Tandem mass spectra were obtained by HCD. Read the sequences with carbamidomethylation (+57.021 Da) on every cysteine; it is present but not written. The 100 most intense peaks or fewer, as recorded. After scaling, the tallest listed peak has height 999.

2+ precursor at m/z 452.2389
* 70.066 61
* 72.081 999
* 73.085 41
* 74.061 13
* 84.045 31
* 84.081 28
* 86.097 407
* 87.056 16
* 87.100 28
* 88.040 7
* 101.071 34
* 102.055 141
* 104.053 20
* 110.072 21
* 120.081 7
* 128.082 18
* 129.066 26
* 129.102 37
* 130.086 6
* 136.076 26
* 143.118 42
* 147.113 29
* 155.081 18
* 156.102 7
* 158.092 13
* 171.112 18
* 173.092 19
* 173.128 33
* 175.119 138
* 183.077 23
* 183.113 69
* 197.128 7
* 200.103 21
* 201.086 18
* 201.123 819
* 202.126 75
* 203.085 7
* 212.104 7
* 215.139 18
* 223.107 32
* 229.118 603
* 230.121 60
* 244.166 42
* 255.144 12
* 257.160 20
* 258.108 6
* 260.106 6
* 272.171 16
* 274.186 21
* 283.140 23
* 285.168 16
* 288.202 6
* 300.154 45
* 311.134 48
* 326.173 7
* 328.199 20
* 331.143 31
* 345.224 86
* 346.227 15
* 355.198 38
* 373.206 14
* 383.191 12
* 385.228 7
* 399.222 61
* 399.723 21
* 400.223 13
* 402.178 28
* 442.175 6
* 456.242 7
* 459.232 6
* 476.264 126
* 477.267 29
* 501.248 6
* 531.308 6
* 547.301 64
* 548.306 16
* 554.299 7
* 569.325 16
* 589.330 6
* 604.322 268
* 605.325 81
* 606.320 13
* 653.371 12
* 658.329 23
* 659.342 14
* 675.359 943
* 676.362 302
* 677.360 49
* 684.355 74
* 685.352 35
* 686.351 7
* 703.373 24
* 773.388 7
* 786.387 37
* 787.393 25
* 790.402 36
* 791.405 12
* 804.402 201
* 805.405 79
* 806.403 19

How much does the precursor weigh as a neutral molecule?
902.463 Da, which is the difference m/z − 1.00728 multiplied by 2.

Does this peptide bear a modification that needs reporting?
Negative.

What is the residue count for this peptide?
A total of 9 residues.

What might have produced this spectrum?
VEAGAMAVR (very strong, 99%)

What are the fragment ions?
y(1) = 175.119, y(2) = 274.186, y(3) = 345.224, y(4) = 476.264, y(5) = 547.301, y(6) = 604.322, y(7) = 675.359, y(8) = 804.402, b(2) = 229.118, b(3) = 300.154, y(1)-NH3 = 158.092, y(2)-NH3 = 257.160, y(3)-NH3 = 328.199, y(7)-NH3 = 658.329, y(8)-H2O = 786.387, a(2) = 201.123, int AG-CO = 101.071, int AG = 129.066, int AV-CO = 143.118, int AV = 171.112, int EA-CO = 173.092, int EA-H2O = 183.077, int AGA = 200.103, int EA = 201.086, int AM = 203.085, int EAG = 258.108, int GAM = 260.106, int AGAM = 331.143, immonium V = 72.081, immonium E-H2O = 84.045, immonium E = 102.055, immonium M = 104.053, immonium V M+1 = 73.085, a(2) M+1 = 202.126, b(2) M+1 = 230.121, y(3) M+1 = 346.227, y(4) M+1 = 477.267, y(5) M+1 = 548.306, y(6) M+1 = 605.325, y(7) M+1 = 676.362, y(7) M+2 = 677.360, y(8)-H2O M+1 = 787.393, y(8) M+1 = 805.405, y(8) M+2 = 806.403

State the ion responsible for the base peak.
m/z 72.081 represents immonium V, namely the immonium ion of valine.

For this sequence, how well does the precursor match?
The calculated m/z equals 452.2395; accordingly, the error equals -1.3 ppm.